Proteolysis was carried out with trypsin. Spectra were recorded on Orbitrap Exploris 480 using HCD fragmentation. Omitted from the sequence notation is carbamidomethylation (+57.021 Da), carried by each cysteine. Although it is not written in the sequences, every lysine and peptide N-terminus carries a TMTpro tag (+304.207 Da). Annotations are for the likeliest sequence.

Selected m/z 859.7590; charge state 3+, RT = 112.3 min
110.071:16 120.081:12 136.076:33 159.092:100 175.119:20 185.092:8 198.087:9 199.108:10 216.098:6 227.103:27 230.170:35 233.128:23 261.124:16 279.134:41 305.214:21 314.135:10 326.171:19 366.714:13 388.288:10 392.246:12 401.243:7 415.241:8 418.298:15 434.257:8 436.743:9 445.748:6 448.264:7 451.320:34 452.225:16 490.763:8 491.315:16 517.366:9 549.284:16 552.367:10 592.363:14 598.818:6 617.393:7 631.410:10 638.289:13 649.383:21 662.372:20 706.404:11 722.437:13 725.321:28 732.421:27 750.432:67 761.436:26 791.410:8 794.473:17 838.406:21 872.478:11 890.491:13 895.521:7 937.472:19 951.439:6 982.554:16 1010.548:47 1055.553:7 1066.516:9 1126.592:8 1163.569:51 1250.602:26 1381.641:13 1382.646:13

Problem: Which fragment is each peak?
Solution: 175.12 -> y1 | 452.23 -> y4 | 638.29 -> y6 | 725.32 -> y7 | 838.41 -> y8 | 937.47 -> y9 | 1066.52 -> y10 | 1163.57 -> y11 | 1250.60 -> y12 | 1381.64 -> y13 | 392.25 -> b1 | 491.32 -> b2 | 592.36 -> b3 | 649.38 -> b4 | 750.43 -> b5 | 1010.55 -> b7 | 732.42 -> b5-H2O | 722.44 -> a5 | 982.55 -> a7 | 185.09 -> internal SP | 199.11 -> internal TP | 227.10 -> internal PE | 233.13 -> internal PY-CO | 261.12 -> internal PY | 314.14 -> internal SPE | 326.17 -> internal PEV | 136.08 -> immonium Y | 159.09 -> immonium W | 305.21 -> tag ion | 1382.65 -> y13 13C

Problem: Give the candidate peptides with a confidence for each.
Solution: SVTGTPYWMSPEVISGEGYGR - very high